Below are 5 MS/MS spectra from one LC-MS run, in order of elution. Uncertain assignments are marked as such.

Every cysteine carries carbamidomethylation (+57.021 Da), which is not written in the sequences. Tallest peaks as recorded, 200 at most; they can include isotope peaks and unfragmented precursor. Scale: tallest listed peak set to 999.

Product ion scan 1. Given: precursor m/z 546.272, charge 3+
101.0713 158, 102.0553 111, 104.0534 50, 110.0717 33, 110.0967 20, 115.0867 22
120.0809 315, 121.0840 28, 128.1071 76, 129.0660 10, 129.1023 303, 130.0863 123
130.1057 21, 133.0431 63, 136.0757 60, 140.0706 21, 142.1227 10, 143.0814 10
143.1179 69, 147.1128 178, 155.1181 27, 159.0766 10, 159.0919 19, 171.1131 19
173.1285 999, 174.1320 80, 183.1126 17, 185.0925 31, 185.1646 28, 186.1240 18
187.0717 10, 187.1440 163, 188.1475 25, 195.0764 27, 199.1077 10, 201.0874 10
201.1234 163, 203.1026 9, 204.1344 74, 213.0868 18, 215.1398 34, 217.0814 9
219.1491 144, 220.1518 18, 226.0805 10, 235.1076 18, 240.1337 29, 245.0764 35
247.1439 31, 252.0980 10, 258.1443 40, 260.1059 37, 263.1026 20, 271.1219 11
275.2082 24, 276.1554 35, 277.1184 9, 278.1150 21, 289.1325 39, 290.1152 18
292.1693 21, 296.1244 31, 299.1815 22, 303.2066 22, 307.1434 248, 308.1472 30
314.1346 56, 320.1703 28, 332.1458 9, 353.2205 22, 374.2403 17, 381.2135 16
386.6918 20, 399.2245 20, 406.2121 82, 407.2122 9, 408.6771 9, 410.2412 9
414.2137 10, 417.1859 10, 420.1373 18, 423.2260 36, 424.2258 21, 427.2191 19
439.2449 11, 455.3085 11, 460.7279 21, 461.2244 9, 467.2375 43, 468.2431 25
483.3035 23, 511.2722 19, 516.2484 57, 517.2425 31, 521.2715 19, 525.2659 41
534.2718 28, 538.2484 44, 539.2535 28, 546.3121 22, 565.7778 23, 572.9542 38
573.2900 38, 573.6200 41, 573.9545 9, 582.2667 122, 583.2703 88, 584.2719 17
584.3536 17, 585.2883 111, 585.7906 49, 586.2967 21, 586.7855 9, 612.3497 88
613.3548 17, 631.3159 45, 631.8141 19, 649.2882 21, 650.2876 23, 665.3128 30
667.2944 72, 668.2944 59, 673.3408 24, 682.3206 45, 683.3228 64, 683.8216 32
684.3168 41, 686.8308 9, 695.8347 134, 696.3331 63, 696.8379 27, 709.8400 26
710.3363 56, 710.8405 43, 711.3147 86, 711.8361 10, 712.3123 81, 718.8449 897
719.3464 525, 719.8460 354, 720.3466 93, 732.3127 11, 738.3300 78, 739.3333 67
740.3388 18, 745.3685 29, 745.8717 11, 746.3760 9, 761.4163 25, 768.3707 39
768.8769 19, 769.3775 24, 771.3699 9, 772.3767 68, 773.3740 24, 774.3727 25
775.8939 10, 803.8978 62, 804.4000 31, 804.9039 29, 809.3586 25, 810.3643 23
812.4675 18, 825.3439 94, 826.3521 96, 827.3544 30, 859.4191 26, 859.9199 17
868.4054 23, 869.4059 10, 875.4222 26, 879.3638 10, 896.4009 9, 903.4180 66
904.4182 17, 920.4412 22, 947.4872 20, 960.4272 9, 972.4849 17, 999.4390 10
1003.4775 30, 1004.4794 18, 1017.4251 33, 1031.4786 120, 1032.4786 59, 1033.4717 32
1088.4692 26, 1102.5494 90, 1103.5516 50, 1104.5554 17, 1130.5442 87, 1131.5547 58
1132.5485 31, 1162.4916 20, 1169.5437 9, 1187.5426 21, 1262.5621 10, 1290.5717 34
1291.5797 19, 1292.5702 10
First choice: TVAARALECMQVCK (confident, 99%)
Assigned peaks: 101.07 is imm(Q) | 102.06 is imm(E) | 104.05 is imm(M) | 115.09 is AA-CO internal | 129.10 is y1-H2O | 130.09 is y1-NH3 | 130.11 is y1-H2O isotope | 133.04 is imm(C(cam)) | 143.08 is AA internal | 143.12 is VA-CO internal | 147.11 is y1 | 171.11 is VA internal | 173.13 is a2 | 174.13 is a2 isotope | 183.11 is b2-H2O | 201.12 is b2 | 260.11 is MQ internal | 289.13 is y2-H2O | 290.12 is y2-NH3 | 299.18 is AAR internal | 307.14 is y2 | 308.15 is y2 isotope | 406.21 is y3 | 407.21 is y3 isotope | 420.14 is CMQ internal | 517.24 is y4-NH3 | 534.27 is y4 | 665.31 is y5 | 683.32 is y11++ | 683.82 is y11++ isotope | 709.84 is y12-H2O++ | 710.34 is y12-NH3++ | 710.84 is y12-NH3++ isotope | 718.84 is y12++ | 719.35 is y12++ isotope | 719.85 is y12++ 2nd isotope | 720.35 is y12++ 3rd isotope | 768.37 is y13++ | 768.88 is y13++ isotope | 769.38 is y13++ 2nd isotope | 812.47 is b8 | 825.34 is y6 | 826.35 is y6 isotope | 827.35 is y6 2nd isotope | 972.48 is b9

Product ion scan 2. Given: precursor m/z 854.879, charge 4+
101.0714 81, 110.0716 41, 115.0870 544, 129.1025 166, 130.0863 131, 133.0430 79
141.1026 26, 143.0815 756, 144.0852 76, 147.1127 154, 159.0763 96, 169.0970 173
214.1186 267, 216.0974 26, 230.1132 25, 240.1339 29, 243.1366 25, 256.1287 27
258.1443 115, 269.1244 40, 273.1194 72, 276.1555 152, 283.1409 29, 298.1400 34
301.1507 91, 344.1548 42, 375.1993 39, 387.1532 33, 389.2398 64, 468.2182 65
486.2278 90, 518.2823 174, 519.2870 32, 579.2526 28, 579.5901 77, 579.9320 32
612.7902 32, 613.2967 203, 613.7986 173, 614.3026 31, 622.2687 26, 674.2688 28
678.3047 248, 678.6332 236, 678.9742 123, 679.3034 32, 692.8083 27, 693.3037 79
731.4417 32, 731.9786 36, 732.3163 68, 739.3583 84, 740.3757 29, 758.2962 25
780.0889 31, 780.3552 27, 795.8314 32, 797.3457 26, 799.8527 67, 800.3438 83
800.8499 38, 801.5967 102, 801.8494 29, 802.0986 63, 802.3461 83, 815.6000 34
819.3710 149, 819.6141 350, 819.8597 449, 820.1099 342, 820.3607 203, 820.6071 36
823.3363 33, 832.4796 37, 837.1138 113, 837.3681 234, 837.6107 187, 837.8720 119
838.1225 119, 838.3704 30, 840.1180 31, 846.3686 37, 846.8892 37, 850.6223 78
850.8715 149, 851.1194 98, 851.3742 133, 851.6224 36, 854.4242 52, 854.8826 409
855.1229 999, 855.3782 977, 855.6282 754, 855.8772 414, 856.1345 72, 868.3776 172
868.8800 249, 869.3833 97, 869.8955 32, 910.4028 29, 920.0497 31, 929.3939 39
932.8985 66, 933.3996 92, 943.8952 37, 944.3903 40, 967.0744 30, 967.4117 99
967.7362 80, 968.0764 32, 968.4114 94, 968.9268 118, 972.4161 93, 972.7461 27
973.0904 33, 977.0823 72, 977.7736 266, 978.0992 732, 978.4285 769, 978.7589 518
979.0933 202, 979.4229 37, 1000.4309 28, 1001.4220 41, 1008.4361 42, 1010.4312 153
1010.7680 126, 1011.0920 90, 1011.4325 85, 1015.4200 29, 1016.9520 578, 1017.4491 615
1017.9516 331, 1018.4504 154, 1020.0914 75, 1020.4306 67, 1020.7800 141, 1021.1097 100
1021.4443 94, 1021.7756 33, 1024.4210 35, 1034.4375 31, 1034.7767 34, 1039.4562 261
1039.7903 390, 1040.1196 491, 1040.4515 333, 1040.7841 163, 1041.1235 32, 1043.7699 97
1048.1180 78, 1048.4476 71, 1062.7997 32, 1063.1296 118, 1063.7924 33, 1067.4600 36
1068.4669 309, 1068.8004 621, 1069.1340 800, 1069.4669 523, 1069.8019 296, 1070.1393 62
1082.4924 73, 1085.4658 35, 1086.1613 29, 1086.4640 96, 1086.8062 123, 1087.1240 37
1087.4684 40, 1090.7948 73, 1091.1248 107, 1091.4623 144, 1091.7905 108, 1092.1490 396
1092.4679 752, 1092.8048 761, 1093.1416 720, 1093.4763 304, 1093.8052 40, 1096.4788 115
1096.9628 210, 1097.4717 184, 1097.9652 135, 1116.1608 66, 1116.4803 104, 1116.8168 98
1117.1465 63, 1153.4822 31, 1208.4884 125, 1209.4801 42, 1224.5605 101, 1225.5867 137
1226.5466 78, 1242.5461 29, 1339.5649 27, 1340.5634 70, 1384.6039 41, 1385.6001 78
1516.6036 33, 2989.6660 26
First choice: AAASGQPRPEMQCPAEHEEDMYRAADEIEK (probable, 90%)
Assigned peaks: 101.07 is imm(Q) | 110.07 is imm(H) | 115.09 is a2 | 129.10 is y1-H2O | 130.09 is y1-NH3 | 133.04 is imm(C(cam)) | 141.10 is PA-CO internal | 143.08 is b2 | 144.09 is b2 isotope | 147.11 is y1 | 159.08 is AS internal | 169.10 is PA internal | 214.12 is b3 | 216.10 is ASG internal | 230.11 is AAS internal | 258.14 is y2-H2O | 273.12 is SGQ internal | 276.16 is y2 | 283.14 is b4-H2O | 298.14 is PAE internal | 301.15 is b4 | 344.15 is ASGQ internal | 387.15 is AADE internal | 389.24 is y3 | 468.22 is b6-H2O | 486.23 is b6 | 518.28 is y4 | 519.29 is y4 isotope | 579.25 is y14+++ | 612.79 is b12++ | 613.30 is y10++ | 613.80 is y10++ isotope | 614.30 is y10++ 2nd isotope | 622.27 is y15+++ | 678.30 is y17+++ | 678.63 is y17+++ isotope | 692.81 is b13++ | 739.36 is PRPEMQ internal | 799.85 is y13++ | 801.60 is y27++++ | 801.85 is y27++++ isotope | 802.10 is y27++++ 2nd isotope | 802.35 is y27++++ 3rd isotope | 837.11 is y29++++ | 837.37 is y29++++ isotope | 850.62 is prec-NH3++++ | 850.87 is prec-NH3++++ isotope | 851.12 is prec-NH3++++ 2nd isotope | 851.37 is prec-NH3++++ 3rd isotope | 854.88 is prec++++ | 868.38 is y14++ | 868.88 is y14++ isotope | 869.38 is y14++ 2nd isotope | 932.90 is y15++ | 933.40 is y15++ isotope | 967.07 is b26+++ | 967.41 is b26+++ isotope | 977.77 is y24+++ | 1008.44 is y17-NH3++ | 1016.95 is y17++ | 1017.45 is y17++ isotope | 1017.95 is y17++ 2nd isotope | 1018.45 is y17++ 3rd isotope | 1039.46 is y26+++ | 1039.79 is y26+++ isotope | 1040.12 is y26+++ 2nd isotope | 1040.45 is y26+++ 3rd isotope | 1068.47 is y27+++ | 1068.80 is y27+++ isotope | 1069.13 is y27+++ 2nd isotope | 1069.47 is y27+++ 3rd isotope | 1090.79 is b29+++ | 1091.12 is b29+++ isotope | 1091.46 is b29+++ 2nd isotope | 1091.79 is b29+++ 3rd isotope | 1092.15 is y28+++ | 1096.96 is y18++ | 1097.47 is y18++ isotope | 1097.97 is y18++ 2nd isotope | 1225.59 is y10 | 1339.56 is y22++ | 1384.60 is b13

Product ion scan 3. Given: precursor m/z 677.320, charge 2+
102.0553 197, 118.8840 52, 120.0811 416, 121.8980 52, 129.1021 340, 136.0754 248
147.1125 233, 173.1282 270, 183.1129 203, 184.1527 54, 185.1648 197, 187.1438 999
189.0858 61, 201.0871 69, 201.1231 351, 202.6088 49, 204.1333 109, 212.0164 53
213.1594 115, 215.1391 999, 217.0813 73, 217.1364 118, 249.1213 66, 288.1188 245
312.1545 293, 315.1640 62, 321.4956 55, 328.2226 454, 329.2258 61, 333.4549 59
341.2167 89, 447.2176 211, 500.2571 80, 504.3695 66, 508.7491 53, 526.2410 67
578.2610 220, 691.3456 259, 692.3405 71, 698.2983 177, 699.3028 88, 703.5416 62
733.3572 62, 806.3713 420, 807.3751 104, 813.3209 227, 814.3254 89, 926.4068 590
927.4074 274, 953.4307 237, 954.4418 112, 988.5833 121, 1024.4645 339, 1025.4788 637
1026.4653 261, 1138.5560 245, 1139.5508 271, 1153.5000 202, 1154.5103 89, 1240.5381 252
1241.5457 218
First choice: ISEAFDLMN(deam)QGK (possible, 60%) / ISEAFDLMNQ(deam)GK (unlikely, 35%)
These differ only in where the modification sits.
Assigned peaks under the best match: 102.06 is imm(E) | 120.08 is imm(F) | 129.10 is y1-H2O | 147.11 is y1 | 173.13 is a2 | 183.11 is b2-H2O | 201.12 is b2 | 204.13 is y2 | 288.12 is SEA internal | 312.15 is b3-H2O | 315.16 is y3-NH3 | 447.22 is y4 | 578.26 is y5 | 691.35 is y6 | 806.37 is y7 | 807.38 is y7 isotope | 953.43 is y8 | 954.44 is y8 isotope | 1024.46 is y9 | 1153.50 is y10 | 1154.51 is y10 isotope | 1240.54 is y11 | 1241.55 is y11 isotope

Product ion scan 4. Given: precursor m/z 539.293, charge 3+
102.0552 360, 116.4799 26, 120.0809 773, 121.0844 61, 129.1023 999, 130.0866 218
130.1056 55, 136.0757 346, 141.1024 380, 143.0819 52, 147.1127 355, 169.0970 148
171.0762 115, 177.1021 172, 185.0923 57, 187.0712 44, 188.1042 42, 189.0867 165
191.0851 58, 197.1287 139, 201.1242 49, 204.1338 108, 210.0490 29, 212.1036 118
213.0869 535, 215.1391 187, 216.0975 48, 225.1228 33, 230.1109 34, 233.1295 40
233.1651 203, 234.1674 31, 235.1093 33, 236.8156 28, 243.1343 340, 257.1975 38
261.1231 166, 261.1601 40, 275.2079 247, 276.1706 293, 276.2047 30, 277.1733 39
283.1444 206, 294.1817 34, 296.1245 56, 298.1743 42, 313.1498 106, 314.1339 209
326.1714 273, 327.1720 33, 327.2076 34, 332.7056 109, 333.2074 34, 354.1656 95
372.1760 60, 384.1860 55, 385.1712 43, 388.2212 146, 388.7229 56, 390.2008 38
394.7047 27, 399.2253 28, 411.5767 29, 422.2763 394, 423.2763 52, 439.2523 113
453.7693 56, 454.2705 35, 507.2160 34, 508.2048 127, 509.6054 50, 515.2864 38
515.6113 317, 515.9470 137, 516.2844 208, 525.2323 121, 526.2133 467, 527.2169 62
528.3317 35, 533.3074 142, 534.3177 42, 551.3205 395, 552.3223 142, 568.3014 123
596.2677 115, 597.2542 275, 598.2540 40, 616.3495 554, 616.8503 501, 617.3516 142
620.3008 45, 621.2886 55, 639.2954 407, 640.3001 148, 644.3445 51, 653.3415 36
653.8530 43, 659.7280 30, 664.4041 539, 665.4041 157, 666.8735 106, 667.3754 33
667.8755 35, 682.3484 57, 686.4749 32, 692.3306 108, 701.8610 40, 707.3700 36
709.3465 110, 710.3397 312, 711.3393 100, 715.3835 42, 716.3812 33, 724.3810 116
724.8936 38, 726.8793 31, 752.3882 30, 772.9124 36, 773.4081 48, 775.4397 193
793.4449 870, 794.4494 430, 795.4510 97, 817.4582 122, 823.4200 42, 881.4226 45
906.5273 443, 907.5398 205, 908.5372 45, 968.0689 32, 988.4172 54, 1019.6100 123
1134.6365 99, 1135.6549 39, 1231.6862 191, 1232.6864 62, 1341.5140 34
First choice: APN(deam)TPDILEIEFKK (confident, 99%)
Assigned peaks: 102.06 is imm(E) | 120.08 is imm(F) | 121.08 is imm(F) isotope | 129.10 is y1-H2O | 130.09 is y1-NH3 | 130.11 is y1-H2O isotope | 141.10 is a2 | 147.11 is y1 | 169.10 is b2 | 185.09 is PN(deam)-CO internal | 213.09 is PN(deam) internal | 215.14 is LE-CO internal | 225.12 is LE-H2O internal | 243.13 is LE internal | 257.20 is y2-H2O | 275.21 is y2 | 276.17 is FK internal | 277.17 is FK internal isotope | 296.12 is PN(deam)T-H2O internal | 314.13 is PN(deam)T internal | 326.17 is PDI internal | 327.17 is PDI internal isotope | 332.71 is y5++ | 333.21 is y5++ isotope | 354.17 is EIE-H2O internal | 372.18 is EIE internal | 385.17 is b4 | 388.22 is y6-H2O++ | 388.72 is y6-H2O++ isotope | 390.20 is IEF internal | 422.28 is y3 | 423.28 is y3 isotope | 439.25 is PDIL internal | 453.77 is y7++ | 454.27 is y7++ isotope | 515.61 is y13+++ | 515.95 is y13+++ isotope | 516.28 is y13+++ 2nd isotope | 526.21 is PN(deam)TPD internal | 527.22 is PN(deam)TPD internal isotope | 533.31 is y4-H2O | 551.32 is y4 | 552.32 is y4 isotope | 568.30 is PDILE internal | 597.25 is b6 | 598.25 is b6 isotope | 616.35 is y10++ | 616.85 is y10++ isotope | 617.35 is y10++ 2nd isotope | 639.30 is PN(deam)TPDI internal | 640.30 is PN(deam)TPDI internal isotope | 664.40 is y5 | 665.40 is y5 isotope | 666.87 is y11++ | 667.38 is y11++ isotope | 667.88 is y11++ 2nd isotope | 692.33 is b7-H2O | 710.34 is b7 | 711.34 is b7 isotope | 715.38 is y12-H2O++ | 724.38 is y12++ | 772.91 is y13++ | 773.41 is y13++ isotope | 775.44 is y6-H2O | 793.44 is y6 | 794.45 is y6 isotope | 795.45 is y6 2nd isotope | 823.42 is b8 | 906.53 is y7 | 1019.61 is y8 | 1134.64 is y9 | 1231.69 is y10 | 1232.69 is y10 isotope

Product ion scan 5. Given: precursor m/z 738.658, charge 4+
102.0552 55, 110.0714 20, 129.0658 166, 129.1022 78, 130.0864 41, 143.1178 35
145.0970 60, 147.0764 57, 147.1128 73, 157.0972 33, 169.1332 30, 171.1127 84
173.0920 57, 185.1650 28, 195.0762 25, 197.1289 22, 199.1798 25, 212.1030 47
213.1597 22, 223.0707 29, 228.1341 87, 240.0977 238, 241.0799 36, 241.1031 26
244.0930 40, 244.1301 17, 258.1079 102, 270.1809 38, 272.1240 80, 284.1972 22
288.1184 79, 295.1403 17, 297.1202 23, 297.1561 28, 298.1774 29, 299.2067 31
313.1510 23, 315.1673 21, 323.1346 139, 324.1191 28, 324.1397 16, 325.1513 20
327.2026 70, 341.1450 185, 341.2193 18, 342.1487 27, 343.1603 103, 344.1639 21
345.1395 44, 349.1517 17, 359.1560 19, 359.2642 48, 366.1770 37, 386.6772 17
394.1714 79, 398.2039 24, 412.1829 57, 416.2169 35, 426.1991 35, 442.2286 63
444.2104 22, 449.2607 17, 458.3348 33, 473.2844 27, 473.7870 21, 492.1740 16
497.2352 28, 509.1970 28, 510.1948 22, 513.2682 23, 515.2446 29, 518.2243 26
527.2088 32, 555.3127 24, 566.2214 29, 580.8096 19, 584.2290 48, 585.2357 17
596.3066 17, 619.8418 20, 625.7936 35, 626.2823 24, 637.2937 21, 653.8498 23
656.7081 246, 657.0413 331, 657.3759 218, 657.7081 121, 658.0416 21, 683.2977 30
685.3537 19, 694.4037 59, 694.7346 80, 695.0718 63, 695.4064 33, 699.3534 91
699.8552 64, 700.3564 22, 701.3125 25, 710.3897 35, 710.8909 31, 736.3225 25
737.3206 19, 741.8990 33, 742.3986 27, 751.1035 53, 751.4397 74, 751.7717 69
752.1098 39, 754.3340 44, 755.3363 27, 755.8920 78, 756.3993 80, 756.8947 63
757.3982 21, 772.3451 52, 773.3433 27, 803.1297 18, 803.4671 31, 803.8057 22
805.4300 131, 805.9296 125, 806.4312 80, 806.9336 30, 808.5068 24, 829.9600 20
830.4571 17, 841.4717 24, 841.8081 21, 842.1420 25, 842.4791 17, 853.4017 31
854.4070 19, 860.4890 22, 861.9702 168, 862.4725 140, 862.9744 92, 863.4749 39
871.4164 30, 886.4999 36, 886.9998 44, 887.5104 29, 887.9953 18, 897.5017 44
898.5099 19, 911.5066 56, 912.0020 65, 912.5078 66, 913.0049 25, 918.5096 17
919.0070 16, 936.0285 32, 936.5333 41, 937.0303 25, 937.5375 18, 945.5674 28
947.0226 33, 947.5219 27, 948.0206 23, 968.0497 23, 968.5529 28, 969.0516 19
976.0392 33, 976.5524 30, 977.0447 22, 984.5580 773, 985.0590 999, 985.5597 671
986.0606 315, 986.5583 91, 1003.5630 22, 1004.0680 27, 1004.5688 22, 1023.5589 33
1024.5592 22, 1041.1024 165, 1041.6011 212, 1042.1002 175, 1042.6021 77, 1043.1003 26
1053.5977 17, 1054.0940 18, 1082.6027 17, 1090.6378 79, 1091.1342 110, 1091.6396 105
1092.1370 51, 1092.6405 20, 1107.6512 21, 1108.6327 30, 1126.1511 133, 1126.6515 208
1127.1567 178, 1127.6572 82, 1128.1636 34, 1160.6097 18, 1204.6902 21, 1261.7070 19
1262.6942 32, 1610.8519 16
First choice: EQTADGVAVIPVLQRTLHYECIVLVK (probable, 90%)
Assigned peaks: 102.06 is a1 | 110.07 is imm(H) | 129.10 is y1-H2O | 130.09 is y1-NH3 | 143.12 is VA-CO internal | 145.10 is TA-CO internal | 147.11 is y1 | 157.10 is GV internal | 169.13 is PV-CO internal | 171.11 is VA internal | 173.09 is TA internal | 185.17 is VI-CO internal | 197.13 is PV internal | 213.16 is VI internal | 228.13 is GVA internal | 240.10 is b2-H2O | 241.08 is b2-NH3 | 241.10 is b2-H2O isotope | 244.09 is ADG internal | 258.11 is b2 | 270.18 is VAV internal | 272.12 is DGV internal | 284.20 is AVI internal | 288.12 is TAD internal | 327.20 is GVAV internal | 341.15 is b3-H2O | 341.22 is VLQ internal | 342.15 is b3-H2O isotope | 343.16 is ADGV internal | 344.16 is ADGV internal isotope | 345.14 is TADG internal | 359.16 is b3 | 359.26 is y3 | 412.18 is b4-H2O | 458.33 is y4 | 527.21 is b5-H2O | 580.81 is y9++ | 584.23 is b6-H2O | 585.24 is b6-H2O isotope | 656.71 is y16+++ | 657.04 is y16+++ isotope | 657.38 is y16+++ 2nd isotope | 657.71 is y16+++ 3rd isotope | 683.30 is b7-H2O | 694.40 is y17+++ | 694.73 is y17+++ isotope | 695.07 is y17+++ 2nd isotope | 695.41 is y17+++ 3rd isotope | 701.31 is b7 | 751.10 is y19+++ | 751.44 is y19+++ isotope | 751.77 is y19+++ 2nd isotope | 752.11 is y19+++ 3rd isotope | 754.33 is b8-H2O | 755.34 is b8-H2O isotope | 772.35 is b8 | 773.34 is b8 isotope | 803.13 is y21+++ | 803.47 is y21+++ isotope | 803.81 is y21+++ 2nd isotope | 829.96 is y13++ | 830.46 is y13++ isotope | 841.47 is y22+++ | 841.81 is y22+++ isotope | 842.14 is y22+++ 2nd isotope | 842.48 is y22+++ 3rd isotope | 853.40 is b9-H2O | 854.41 is b9-H2O isotope | 860.49 is y7 | 871.42 is b9 | 886.50 is y14++ | 887.00 is y14++ isotope | 936.03 is y15++ | 936.53 is y15++ isotope | 937.03 is y15++ 2nd isotope | 937.54 is y15++ 3rd isotope | 976.04 is y16-NH3++ | 984.56 is y16++ | 985.06 is y16++ isotope | 985.56 is y16++ 2nd isotope | 986.06 is y16++ 3rd isotope | 1023.56 is y8 | 1024.56 is y8 isotope | 1041.10 is y17++ | 1041.60 is y17++ isotope | 1042.10 is y17++ 2nd isotope | 1042.60 is y17++ 3rd isotope | 1090.64 is y18++ | 1091.13 is y18++ isotope | 1091.64 is y18++ 2nd isotope | 1092.14 is y18++ 3rd isotope | 1126.15 is y19++ | 1126.65 is y19++ isotope | 1127.16 is y19++ 2nd isotope | 1127.66 is y19++ 3rd isotope | 1160.61 is y9 | 1261.71 is y22++

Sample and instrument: Source species: Homo sapiens. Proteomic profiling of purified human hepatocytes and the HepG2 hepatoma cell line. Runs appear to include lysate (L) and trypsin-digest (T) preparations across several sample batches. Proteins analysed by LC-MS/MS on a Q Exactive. Digestion of the proteins employed trypsin. Note that fragmentation was by HCD.